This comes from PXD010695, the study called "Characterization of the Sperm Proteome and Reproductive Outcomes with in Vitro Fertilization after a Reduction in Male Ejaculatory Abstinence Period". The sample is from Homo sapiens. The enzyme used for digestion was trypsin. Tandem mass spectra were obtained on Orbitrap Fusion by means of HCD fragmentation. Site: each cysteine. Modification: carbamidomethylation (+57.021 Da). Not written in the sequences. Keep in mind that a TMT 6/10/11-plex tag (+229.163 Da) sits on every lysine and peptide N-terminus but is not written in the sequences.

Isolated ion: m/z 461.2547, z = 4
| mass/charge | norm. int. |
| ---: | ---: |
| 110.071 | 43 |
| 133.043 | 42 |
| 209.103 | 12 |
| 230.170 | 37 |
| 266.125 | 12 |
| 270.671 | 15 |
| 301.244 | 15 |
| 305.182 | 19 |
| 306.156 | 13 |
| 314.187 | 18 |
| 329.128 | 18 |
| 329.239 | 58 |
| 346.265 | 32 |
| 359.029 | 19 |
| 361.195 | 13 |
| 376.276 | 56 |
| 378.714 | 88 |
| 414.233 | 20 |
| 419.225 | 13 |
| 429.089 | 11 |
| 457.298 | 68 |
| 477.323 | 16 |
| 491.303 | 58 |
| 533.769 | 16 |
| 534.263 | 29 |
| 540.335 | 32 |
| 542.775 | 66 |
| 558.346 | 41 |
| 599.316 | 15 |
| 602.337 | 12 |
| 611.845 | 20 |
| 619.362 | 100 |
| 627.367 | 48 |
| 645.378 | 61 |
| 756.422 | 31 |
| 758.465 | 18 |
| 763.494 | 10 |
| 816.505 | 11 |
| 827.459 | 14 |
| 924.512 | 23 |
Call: VQTSLCPAHQDK
Probability: 99%
Other contenders: none close
PTMs: only the fixed ones
Molecular formula: C73[13C]8H134N20[15N]2O24S
Monoisotopic mass: 1840.9871 Da
Precursor error: +1.4 ppm
Explained intensity: 84%
Bonds covered: 11 of 11
Assigned peaks: 110.071 immonium H; 133.043 immonium C(cam); 209.103 internal AH; 230.170 tag ion; 266.125 internal HQ; 301.244 a1; 306.156 internal PAH; 329.128 internal CPA; 329.239 b1; 376.276 y1; 378.714 y4^2; 414.233 y5^2; 457.298 b2; 491.303 y2; 533.769 y7-H2O^2; 534.263 y7-NH3^2; 540.335 b3-H2O; 542.775 y7^2; 558.346 b3; 599.316 y8^2; 602.337 y3-NH3; 619.362 y3; 627.367 b4-H2O; 645.378 b4; 756.422 y4; 758.465 b5; 827.459 y5; 924.512 y6